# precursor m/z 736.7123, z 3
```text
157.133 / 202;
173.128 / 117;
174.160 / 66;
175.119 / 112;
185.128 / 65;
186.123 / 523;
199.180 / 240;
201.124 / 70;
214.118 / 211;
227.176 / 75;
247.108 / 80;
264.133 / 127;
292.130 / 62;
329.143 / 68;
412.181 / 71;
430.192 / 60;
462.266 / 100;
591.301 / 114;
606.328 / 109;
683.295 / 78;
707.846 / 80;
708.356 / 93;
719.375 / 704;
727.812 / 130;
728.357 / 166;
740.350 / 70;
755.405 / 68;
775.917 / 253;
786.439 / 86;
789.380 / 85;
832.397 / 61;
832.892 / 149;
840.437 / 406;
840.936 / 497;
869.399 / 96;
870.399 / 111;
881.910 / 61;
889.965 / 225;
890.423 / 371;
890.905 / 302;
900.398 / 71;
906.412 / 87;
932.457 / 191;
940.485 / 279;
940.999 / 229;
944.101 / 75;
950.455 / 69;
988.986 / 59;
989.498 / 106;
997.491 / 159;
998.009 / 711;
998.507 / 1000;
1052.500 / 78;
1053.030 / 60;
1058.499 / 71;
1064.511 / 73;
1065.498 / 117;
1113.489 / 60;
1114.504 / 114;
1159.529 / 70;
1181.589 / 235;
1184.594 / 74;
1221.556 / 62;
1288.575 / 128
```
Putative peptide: NVDTVEIPEGRPDSQVPSLR
Match confidence: 99%
Chemical formula: C93H154N28O34; Monoisotopic mass: 2207.1182 Da; Mass error: -1.4 ppm; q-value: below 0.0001; Neutral mass: 2207.115 Da; Order not fixed by the main ion series: N1-V2, P8-E9, G10-D13, S14-L19
Annotation: 998.507 (y(18) 2+ isotope), 998.009 (y(18) 2+), 719.375 (y(13) 2+), 186.123 (a(2)), 840.936 (y(15) 2+ isotope), 840.437 (y(15) 2+), 940.485 (y(17) 2+), 775.917 (y(14) 2+), 889.965 (y(16) 2+), 214.118 (b(2)), 997.491 (b(9)), 173.128 (int TV-CO), 175.119 (y(1)), 606.328 (y(11) 2+), 989.498 (y(18)-NH3 2+), 786.439 (y(7)), 412.181 (b(4)-H2O), 201.124 (int TV), 329.143 (b(3)), 430.192 (b(4))

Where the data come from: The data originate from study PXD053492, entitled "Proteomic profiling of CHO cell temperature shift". Sampled organism(s): Cricetulus griseus. Conditions of this sample: strain: CHO-K1 (monoclonal antibody producing); material: cells; medium: SFM-II; treatment: 37 °C (no shift). Proteins were subjected to digestion with trypsin. Peptides were fragmented with HCD and the spectra were recorded on Orbitrap Eclipse.